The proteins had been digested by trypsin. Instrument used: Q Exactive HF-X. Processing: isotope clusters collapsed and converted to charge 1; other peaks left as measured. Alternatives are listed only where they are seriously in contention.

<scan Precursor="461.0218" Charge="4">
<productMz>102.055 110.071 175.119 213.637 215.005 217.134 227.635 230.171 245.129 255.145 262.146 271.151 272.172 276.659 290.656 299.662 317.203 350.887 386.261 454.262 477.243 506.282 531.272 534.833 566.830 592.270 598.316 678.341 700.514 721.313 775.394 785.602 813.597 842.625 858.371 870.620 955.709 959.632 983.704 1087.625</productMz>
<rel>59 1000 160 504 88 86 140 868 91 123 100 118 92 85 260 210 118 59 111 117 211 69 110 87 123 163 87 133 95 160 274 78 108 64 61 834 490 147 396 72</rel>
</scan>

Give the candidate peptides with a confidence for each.
(+229.16)-LK(+229.16)LGIHEDSTNR - very high

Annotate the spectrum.
immonium E = 102.055, immonium H = 110.071, y1 = 175.119, cleaved tag = 230.171, y2-H2O = 271.151, y4 = 477.243, y5 = 592.270, b2 = 700.514, y6 = 721.313, a3 = 785.602, b3 = 813.597, a4 = 842.625, y7 = 858.371, b4 = 870.620, a5 = 955.709, b5 = 983.704

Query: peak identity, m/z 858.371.
At m/z 858.371 the ion is y7, which denotes the last 7 residues (HEDSTNR), charge 1+.